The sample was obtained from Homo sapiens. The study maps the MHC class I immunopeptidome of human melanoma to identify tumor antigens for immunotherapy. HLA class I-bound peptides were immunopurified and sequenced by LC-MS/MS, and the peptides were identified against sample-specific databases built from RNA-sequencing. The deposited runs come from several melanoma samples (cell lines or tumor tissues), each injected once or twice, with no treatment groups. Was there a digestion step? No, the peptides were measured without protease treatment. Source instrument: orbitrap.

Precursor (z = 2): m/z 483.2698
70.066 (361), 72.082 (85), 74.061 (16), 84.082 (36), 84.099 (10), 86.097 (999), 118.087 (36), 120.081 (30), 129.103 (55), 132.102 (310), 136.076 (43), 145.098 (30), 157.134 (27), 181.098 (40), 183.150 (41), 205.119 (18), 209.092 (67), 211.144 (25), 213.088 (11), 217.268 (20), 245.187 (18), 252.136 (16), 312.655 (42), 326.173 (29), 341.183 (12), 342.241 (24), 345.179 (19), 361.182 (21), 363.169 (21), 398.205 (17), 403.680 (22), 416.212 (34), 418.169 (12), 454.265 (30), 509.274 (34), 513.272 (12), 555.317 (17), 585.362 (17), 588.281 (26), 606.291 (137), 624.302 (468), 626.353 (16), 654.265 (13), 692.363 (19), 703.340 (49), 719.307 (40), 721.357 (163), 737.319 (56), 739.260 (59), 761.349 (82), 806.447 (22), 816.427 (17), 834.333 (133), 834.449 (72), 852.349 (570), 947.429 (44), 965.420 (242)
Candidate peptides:
* (pyro)-QPATKDPLL - 0.99
PTMs: cyclisation to pyroglutamate on the N-terminus
Precursor error: +2.2 ppm
Matched intensity: 62%
Bond coverage: 6 of 8
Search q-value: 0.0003
Protein match: Protein tweety homolog 3 (TTYH3, Q9C0H2)
Protein positions: 336-344
Organism: Homo sapiens
Identified fragments:
132.10 → y1
245.19 → y2
342.24 → y3
585.36 → y5
209.09 → b2
509.27 → b5
624.30 → b6
312.66 → b6^2
721.36 → b7
361.18 → b7^2
363.17 → b4-H2O
606.29 → b6-H2O
703.34 → b7-H2O
816.43 → b8-H2O
181.10 → a2
252.14 → a3
183.15 → int(PL-CO)
211.14 → int(PL)
213.09 → int(DP)
326.17 → int(DPL)
341.18 → int(KDP)
345.18 → int(TKD)
513.27 → int(PATKD)
70.07 → immonium P
74.06 → immonium T
84.08 → immonium K-NH3
86.10 → immonium L/I